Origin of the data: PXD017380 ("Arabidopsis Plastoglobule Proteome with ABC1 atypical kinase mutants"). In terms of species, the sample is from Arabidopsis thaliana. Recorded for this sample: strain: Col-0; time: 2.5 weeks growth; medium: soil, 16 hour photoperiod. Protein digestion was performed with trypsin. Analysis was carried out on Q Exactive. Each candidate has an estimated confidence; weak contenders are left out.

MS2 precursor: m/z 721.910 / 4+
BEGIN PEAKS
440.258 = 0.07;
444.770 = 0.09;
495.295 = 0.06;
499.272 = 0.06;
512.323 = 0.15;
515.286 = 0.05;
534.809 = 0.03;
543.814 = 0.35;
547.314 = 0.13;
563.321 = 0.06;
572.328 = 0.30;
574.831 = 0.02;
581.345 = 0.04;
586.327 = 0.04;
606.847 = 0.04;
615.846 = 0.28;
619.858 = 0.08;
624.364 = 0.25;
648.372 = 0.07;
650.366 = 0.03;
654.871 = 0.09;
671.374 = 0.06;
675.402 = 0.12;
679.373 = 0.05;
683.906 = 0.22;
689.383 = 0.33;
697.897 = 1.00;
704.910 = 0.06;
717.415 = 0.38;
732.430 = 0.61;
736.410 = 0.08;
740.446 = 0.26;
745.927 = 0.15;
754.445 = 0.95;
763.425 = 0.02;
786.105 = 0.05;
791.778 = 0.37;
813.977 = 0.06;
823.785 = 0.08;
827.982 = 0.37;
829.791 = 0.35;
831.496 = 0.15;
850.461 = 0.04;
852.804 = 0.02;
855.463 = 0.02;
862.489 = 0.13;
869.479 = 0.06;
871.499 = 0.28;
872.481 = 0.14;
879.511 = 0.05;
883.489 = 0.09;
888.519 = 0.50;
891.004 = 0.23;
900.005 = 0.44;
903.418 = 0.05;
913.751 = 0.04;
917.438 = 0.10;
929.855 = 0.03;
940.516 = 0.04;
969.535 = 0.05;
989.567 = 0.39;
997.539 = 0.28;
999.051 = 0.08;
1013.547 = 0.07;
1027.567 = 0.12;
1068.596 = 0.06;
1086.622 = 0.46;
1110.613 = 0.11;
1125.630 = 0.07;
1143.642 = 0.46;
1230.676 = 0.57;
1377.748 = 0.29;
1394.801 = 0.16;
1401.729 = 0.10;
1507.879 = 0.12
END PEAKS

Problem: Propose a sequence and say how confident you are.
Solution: VGLKNPNRPIASFIFSGPTGVGKSELAK
Posterior probability: 0.99

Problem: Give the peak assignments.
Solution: 440.258 (b8++), 444.770 (y9++), 495.295 (b5-NH3+), 512.323 (b5+), 534.809 (y11-H2O++), 543.814 (y11++), 547.314 (y5+), 563.321 (y12-H2O++), 572.328 (y12++), 606.847 (y13-H2O++), 615.846 (y13++), 624.364 (b12++), 675.402 (y6+), 689.383 (y14++), 697.897 (b13++), 717.415 (precursor-H2O++++), 732.430 (y7+), 745.927 (y15++), 754.445 (b14++), 791.778 (y23+++), 827.982 (b15++), 829.791 (y24+++), 831.496 (y8+), 862.489 (b8-NH3+), 871.499 (b16++), 872.481 (y25+++), 879.511 (b8+), 888.519 (y9+), 891.004 (b17-H2O++), 900.005 (b17++), 989.567 (y10+), 999.051 (b19++), 1027.567 (b20++), 1068.596 (y11-H2O+), 1086.622 (y11+), 1125.630 (y12-H2O+), 1143.642 (y12+), 1230.676 (y13+), 1377.748 (y14+), 1394.801 (b13+), 1507.879 (b14+)

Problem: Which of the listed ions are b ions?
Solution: b5, b8, b12, b13, b14, b15, b16, b17, b19 and b20.

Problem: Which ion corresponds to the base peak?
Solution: Identity of m/z 697.897: b13++ - the first 13 residues (VGLKNPNRPIASF), charge 2+.

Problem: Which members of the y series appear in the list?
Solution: y5, y6, y7, y8, y9, y10, y11, y12, y13, y14, y15, y23, y24 and y25.

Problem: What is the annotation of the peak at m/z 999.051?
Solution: m/z 999.051 is labelled b19++, which refers to the first 19 residues (VGLKNPNRPIASFIFSGPT), charge 2+.